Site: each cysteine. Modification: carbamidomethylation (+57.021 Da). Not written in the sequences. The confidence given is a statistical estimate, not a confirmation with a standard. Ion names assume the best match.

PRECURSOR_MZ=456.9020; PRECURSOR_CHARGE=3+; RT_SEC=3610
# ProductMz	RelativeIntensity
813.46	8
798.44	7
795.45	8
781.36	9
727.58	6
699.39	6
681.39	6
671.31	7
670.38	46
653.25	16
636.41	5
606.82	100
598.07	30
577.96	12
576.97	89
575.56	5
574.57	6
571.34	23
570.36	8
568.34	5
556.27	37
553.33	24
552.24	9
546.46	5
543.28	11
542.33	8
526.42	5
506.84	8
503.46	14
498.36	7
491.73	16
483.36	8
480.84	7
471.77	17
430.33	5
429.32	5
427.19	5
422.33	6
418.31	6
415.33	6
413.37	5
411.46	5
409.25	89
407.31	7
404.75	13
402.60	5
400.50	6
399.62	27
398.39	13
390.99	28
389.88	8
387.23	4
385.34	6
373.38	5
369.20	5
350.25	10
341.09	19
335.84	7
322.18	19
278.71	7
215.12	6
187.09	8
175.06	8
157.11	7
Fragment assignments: y(10)^2+ at 606.82 | y(3) at 409.25 | y(5) at 670.38 | y(4) at 556.27 | b(11)^2+ at 598.07 | y(6)^2+ at 399.62 | b(6)-H2O at 553.33 | b(6) at 571.34 | y(2) at 322.18 | b(9)-H2O^2+ at 471.77 | y(5)-NH3 at 653.25 | y(8)^2+ at 491.73 | b(8)-H2O^2+ at 398.39 | b(7)^2+ at 350.25 | y(6)-NH3 at 781.36 | b(8)-H2O at 795.45 | y(1) at 175.06 | b(8) at 813.46 | b(8)^2+ at 407.31 | y(6) at 798.44 | y(5) 13C at 671.31 | b(9)^2+ at 480.84 | b(7)-H2O at 681.39 | b(7) at 699.39 | b(4)-H2O at 369.20 | b(4) at 387.23
Likeliest peptide: GVTEAIQNFSFR
Match confidence: 0.99
Elemental formula: C61H93N17O19; Monoisotopic mass: 1367.6834 Da; Error: +0.6 ppm; Share of listed intensity explained: 59%; Bonds covered: 8 of 11

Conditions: The study covers Mus musculus and Rattus norvegicus. Multi-epitope affinity purifications with many antibodies against synaptic proteins, using solubilized mouse brain membranes, were analysed by label-free MS to map trans-synaptic protein networks; IgG and target-knockout APs serve as negative controls. Knockdown of the tetraspanin T178B in cultured neurons tested its role in the Neurexin-T178-PTPR core module. Conditions of this sample: material: brain membrane fraction; treatment: affinity purification with anti-NRX3; method: Orbitrap Elite, CID top10. The proteins had been digested by trypsin. The fragment scans are low resolution (about ±0.5 m/z).